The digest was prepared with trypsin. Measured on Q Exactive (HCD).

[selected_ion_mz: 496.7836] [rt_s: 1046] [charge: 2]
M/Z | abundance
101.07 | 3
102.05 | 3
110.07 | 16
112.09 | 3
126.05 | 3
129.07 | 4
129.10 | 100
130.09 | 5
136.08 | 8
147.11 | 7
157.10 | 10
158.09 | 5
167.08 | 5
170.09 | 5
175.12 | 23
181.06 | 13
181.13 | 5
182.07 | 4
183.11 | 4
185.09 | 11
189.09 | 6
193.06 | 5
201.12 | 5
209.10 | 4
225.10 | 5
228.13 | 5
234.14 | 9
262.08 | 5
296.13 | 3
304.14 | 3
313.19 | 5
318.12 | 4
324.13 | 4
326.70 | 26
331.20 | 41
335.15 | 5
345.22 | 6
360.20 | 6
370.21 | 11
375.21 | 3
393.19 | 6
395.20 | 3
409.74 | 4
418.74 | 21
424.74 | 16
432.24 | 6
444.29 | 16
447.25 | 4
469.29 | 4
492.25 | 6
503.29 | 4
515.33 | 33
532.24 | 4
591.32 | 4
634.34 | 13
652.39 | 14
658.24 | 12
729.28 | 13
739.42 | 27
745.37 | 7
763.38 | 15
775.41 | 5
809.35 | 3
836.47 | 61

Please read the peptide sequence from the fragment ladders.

Converting the precursor at m/z 496.7836 (2+) to neutral mass gives 991.553 Da.

y ladder from the C-terminus, baseline water + proton = 19.018:
y1 175.12: +156.10 = R
y3 345.22: +170.10 = perhaps A + V, or G + L/I (order unknown)
y4 444.29: +99.07 = V
y5 515.33: +71.04 = A
y6 652.39: +137.06 = H
y7 739.42: +87.03 = S
y8 836.47: +97.05 = P
Whole peptide (MH+) minus the last y ion: 156.09 = V with the terminal +57.02

Partial sequence: (cam)-VPSHAV{170.10}R.

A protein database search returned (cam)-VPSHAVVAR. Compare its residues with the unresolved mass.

VA accounts for the 170.10 gap (calc. 170.106).
Its calculated mass is 991.556 Da, and the precursor gives 991.553.

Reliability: 90%
Fragment ions: 129.10 = a1 | 836.47 = y8 | 515.33 = y5 | 739.42 = y7 | 326.70 = y6^2+ | 175.12 = y1 | 418.74 = y8^2+ | 110.07 = immonium H | 444.29 = y4 | 652.39 = y6 | 370.21 = y7^2+ | 185.09 = int. PS | 157.10 = b1 | 393.19 = int. PSHA | 492.25 = int. PSHAV | 345.22 = y3 | 225.10 = int. SH | 158.09 = y1-NH3 | 313.19 = a3 | 167.08 = int. PS-H2O | 209.10 = int. HA | 591.32 = int. PSHAVV | 112.09 = immonium R-NH3 | 395.20 = int. SHAV | 296.13 = int. SHA